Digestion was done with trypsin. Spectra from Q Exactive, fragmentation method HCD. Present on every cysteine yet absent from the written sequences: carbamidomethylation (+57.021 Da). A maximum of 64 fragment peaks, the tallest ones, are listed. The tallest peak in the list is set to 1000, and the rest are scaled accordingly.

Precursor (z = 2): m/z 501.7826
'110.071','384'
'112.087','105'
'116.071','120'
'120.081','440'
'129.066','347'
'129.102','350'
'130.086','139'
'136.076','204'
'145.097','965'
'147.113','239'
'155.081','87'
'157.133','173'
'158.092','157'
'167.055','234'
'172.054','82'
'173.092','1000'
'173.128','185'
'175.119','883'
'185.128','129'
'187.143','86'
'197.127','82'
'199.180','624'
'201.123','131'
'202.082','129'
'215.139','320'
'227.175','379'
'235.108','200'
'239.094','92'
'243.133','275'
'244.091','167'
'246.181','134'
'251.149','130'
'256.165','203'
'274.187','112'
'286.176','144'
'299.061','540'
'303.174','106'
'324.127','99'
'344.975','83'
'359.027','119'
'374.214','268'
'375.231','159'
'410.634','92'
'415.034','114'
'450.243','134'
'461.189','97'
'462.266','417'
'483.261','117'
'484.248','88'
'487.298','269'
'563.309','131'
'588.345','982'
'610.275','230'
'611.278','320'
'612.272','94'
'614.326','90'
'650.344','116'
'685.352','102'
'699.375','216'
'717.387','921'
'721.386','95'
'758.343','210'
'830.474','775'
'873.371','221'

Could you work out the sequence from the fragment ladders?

The precursor has m/z 501.7826 and charge 2+, which gives a neutral mass of 1001.551 Da.

y ladder (C-terminus first), start = water + proton (19.018):
y1 175.119: +156.101 = R
y2 303.174: +128.055 = Q
y3 374.214: +71.040 = A
y4 487.298: +113.084 = L/I
y5 588.345: +101.047 = T
y6 717.387: +129.042 = E
y7 830.474: +113.087 = L/I
What is left from the last y ion to MH+: 172.08 = a gap that fits A + T (order open)

Take a proton (1.007) as the start and read the b series from the N-terminus:
b2 173.092: +172.085 = a gap that fits A + T (order open)
b3 286.176: +113.084 = L/I

Reading, N- to C-terminus: [172.085]LETLAQR (unresolved stretches are given as masses). L is written for L/I.

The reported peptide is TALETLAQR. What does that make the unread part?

Gap 172.085 -> TA (172.085)
Total: 1001.551 Da calculated, 1001.551 Da from the precursor.

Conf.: very strong
Peak annotations: 175.119 = y1; 303.174 = y2; 374.214 = y3; 487.298 = y4; 588.345 = y5; 717.387 = y6; 830.474 = y7; 173.092 = b2; 286.176 = b3; 158.092 = y1-NH3; 699.375 = y6-H2O; 155.081 = b2-H2O; 145.097 = a2; 157.133 = int AL-CO; 185.128 = int AL; 187.143 = int TL-CO; 197.127 = int TL-H2O; 215.139 = int TL; 243.133 = int LE; 112.087 = imm. R-NH3